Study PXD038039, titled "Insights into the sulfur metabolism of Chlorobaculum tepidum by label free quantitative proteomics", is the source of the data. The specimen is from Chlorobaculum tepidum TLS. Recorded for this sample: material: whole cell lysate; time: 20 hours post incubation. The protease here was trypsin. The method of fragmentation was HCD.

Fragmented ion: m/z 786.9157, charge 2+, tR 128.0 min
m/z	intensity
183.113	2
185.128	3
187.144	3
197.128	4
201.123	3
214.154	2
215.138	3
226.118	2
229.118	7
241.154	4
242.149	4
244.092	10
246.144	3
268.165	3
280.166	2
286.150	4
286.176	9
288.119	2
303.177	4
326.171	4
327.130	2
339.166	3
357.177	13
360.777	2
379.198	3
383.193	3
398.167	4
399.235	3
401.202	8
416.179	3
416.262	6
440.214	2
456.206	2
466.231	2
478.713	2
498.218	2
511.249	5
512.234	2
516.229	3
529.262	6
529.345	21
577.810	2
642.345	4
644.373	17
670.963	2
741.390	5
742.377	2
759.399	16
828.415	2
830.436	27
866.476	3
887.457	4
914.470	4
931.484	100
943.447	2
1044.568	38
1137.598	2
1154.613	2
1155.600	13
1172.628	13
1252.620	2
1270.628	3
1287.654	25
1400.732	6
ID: TALDQITADDILQR
Probability: 99%
Other possibilities: n/a
Monoisotopic mass: 1571.8155 Da
Precursor error: +0.9 ppm
Matched intensity: 85%
Backbone bonds with an ion: 11 of 13
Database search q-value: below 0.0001
From protein: Cysteine synthase/cystathionine beta-synthase family protein (CT1921, Q8KB68)
Organism: Chlorobaculum tepidum
Order not shown by the fragments: T1-A2, Q13-R14
Peak annotations: 303.177 [y2+], 416.262 [y3+], 529.345 [y4+], 644.373 [y5+], 759.399 [y6+], 830.436 [y7+], 931.484 [y8+], 1044.568 [y9+], 1172.628 [y10+], 1287.654 [y11+], 1400.732 [y12+], 286.176 [b3+], 401.202 [b4+], 529.262 [b5+], 642.345 [b6+], 286.150 [y2-NH3+], 399.235 [y3-NH3+], 741.390 [y6-H2O+], 742.377 [y6-NH3+], 1154.613 [y10-H2O+], 1155.600 [y10-NH3+], 577.810 [y10-H2O++], 268.165 [b3-H2O+], 383.193 [b4-H2O+], 511.249 [b5-H2O+], 512.234 [b5-NH3+], 185.128 [internal AL], 187.144 [internal IT-CO], 197.128 [internal IT-H2O], 201.123 [internal LD-CO], 214.154 [internal QI-CO], 215.138 [internal IT], 229.118 [internal LD], 242.149 [internal QI], 244.092 [internal DQ], 288.119 [internal TAD], 357.177 [internal LDQ]